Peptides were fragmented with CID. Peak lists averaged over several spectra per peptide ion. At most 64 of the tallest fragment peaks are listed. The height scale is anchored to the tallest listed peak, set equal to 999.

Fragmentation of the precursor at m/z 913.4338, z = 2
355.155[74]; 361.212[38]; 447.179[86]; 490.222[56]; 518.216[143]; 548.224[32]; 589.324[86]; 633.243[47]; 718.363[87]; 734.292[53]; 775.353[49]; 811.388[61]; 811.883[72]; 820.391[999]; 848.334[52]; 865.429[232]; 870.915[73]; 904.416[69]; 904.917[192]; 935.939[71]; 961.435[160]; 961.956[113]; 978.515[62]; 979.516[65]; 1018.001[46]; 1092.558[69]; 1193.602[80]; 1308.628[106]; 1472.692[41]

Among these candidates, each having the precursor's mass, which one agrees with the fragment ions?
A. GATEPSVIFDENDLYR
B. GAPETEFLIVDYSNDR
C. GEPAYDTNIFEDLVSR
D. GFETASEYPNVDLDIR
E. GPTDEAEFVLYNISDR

Which one? C, GEPAYDTNIFEDLVSR. The b and y ions that match come to 0 for A, 1 for B, 14 for C, 1 for D and 1 for E.

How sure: confident, 99%
Fragment ions: b4 at 355.155, y3 at 361.212, int(PAYD) at 447.179, a5 at 490.222, b5 at 518.216, int(PAYDT) at 548.224, y5 at 589.324, b6 at 633.243, y6 at 718.363, b7 at 734.292, y14-H2O^2+ at 811.388, y14-NH3^2+ at 811.883, y14^2+ at 820.391, b8 at 848.334, y7 at 865.429, precursor-H2O^2+ at 904.416, precursor-NH3^2+ at 904.917, y8 at 978.515, y8 isotope at 979.516, y9 at 1092.558, y10 at 1193.602, y11 at 1308.628